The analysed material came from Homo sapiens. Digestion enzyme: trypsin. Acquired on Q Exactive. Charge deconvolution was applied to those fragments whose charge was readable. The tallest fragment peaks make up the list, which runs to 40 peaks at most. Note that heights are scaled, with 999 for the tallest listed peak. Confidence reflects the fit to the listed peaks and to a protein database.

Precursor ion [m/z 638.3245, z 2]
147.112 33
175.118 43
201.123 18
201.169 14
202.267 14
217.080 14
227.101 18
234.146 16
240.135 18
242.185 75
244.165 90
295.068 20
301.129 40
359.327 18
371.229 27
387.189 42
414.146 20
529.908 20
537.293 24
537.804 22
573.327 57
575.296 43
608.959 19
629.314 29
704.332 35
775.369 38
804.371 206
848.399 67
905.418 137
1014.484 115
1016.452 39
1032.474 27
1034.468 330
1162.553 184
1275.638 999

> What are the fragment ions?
{"1275.638": "prec", "1034.468": "y9", "804.371": "y7", "1162.553": "y10", "905.418": "y8", "242.185": "b2", "1016.452": "y9-H2O", "147.112": "y1", "629.314": "prec-H2O++", "371.229": "b3", "234.146": "y2"}

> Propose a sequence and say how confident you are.
1) IKETPSEQESK: almost certain

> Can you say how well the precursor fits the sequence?
Calculation gives m/z 638.3250, hence an error of -0.8 ppm.

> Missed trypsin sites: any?
The peptide has 1, after K2.